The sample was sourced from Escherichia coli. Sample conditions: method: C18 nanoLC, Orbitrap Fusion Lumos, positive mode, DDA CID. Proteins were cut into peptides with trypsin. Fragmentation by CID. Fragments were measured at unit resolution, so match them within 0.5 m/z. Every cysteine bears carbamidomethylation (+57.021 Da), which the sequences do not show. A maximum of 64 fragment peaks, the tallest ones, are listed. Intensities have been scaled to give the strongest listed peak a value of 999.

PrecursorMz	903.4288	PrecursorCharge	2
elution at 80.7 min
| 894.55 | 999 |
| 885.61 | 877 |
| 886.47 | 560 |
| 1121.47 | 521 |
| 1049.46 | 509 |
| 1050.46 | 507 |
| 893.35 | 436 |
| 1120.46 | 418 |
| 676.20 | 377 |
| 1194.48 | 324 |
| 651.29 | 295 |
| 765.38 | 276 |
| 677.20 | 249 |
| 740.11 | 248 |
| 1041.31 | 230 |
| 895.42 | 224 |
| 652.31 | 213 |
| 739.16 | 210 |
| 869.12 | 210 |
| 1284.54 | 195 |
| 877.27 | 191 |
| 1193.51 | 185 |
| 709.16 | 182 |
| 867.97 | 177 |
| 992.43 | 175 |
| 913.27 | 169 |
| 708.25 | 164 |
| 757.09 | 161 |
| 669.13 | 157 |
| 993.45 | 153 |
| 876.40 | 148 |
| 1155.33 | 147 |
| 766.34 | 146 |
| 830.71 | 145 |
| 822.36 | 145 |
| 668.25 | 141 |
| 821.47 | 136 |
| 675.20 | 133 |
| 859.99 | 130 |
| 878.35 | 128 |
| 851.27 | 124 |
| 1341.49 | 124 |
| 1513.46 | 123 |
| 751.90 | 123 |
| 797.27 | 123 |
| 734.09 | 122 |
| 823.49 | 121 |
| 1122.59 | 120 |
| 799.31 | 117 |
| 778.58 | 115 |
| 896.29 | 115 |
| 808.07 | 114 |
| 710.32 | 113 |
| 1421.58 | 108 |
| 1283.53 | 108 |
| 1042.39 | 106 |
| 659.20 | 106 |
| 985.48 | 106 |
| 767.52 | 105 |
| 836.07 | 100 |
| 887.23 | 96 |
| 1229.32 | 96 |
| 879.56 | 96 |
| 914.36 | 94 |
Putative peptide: SM(diox)NTGYAGVQNPLFFK
ID confidence: 0.85
Competing matches: something else, 0.15
Chemical formula: C81H120N20O25S
Precursor error: -1.3 ppm
Cleavages seen: 8 of 15
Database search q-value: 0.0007
Protein match: NAD(P) transhydrogenase subunit beta (pntB, P0AB69)
Neutral mass: 1804.843 Da
Residues whose order the peaks leave open: M2-G5, P12-K16
Annotated peaks: y5 = 651.29 | b6-NH3 = 669.13 | b7-H2O = 739.16 | b7-NH3 = 740.11 | b7 = 757.09 | y6 = 765.38 | y6 isotope = 766.34 | y15^2+ = 859.99 | y7-NH3 = 876.40 | y7 = 893.35 | parent-H2O^2+ = 894.55 | b9 = 913.27 | b9 isotope = 914.36 | y8 = 992.43 | b10 = 1041.31 | b10 isotope = 1042.39 | y9 = 1049.46 | y10 = 1120.46 | b11 = 1155.33 | y11 = 1283.53